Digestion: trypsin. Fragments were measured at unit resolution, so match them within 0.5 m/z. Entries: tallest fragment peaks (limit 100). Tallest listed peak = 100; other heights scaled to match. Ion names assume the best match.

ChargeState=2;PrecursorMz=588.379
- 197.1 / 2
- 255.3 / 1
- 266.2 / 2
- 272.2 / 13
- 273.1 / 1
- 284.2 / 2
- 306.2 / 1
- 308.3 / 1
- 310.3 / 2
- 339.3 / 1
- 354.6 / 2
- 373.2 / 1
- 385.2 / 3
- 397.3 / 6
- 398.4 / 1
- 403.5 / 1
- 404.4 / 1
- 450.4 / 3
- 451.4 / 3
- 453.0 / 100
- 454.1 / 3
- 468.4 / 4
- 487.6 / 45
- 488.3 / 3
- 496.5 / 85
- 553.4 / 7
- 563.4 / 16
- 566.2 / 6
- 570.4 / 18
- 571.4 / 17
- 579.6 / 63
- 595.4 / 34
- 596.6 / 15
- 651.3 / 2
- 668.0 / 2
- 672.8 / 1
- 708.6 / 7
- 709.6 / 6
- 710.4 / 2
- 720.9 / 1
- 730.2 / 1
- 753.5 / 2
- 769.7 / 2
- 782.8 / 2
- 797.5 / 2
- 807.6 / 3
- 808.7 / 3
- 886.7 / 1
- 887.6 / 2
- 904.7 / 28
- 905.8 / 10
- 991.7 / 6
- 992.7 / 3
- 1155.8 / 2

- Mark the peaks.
  y(3) at 385.2 | y(5) at 595.4 | y(6) at 708.6 | y(7) at 807.6 | y(8)^2 at 453.0 | y(9) at 991.7 | y(9)^2 at 496.5 | b(5) at 468.4 | y(9)-H2O^2 at 487.6 | b(5)-H2O at 450.4 | b(6)-H2O at 563.4 | b(3) or y(2) at 272.2 | y(8) or b(9) at 904.7 | parent-H2O^2 at 579.6 | y(5) M+1 at 596.6 | y(9) M+1 at 992.7

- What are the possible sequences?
  ALSPVIPLIPR
Certainty: 0.99

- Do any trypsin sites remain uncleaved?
  It has none.

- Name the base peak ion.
  m/z 453.0 is labelled y(8)^2, which refers to the last 8 residues (PVIPLIPR), charge 2+.